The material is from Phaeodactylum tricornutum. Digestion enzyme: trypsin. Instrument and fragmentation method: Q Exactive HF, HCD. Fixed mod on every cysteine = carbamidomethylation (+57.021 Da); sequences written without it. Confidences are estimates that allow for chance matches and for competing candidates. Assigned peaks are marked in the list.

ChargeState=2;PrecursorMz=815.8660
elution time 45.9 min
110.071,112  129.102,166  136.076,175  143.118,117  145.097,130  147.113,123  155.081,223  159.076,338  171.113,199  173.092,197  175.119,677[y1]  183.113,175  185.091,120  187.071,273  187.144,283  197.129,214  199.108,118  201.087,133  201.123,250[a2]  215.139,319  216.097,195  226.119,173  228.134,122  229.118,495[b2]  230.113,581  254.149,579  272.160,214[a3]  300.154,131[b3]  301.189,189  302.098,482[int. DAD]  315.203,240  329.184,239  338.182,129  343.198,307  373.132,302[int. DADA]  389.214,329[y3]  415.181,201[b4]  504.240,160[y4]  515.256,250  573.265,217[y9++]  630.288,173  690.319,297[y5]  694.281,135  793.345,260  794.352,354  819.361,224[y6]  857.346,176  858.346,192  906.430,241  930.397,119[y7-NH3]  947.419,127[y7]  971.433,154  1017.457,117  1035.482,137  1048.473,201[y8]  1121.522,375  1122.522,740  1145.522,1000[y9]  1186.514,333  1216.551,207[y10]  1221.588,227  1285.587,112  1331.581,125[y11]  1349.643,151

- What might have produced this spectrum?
  IDADAPTQEWDVDR, highly likely, 90%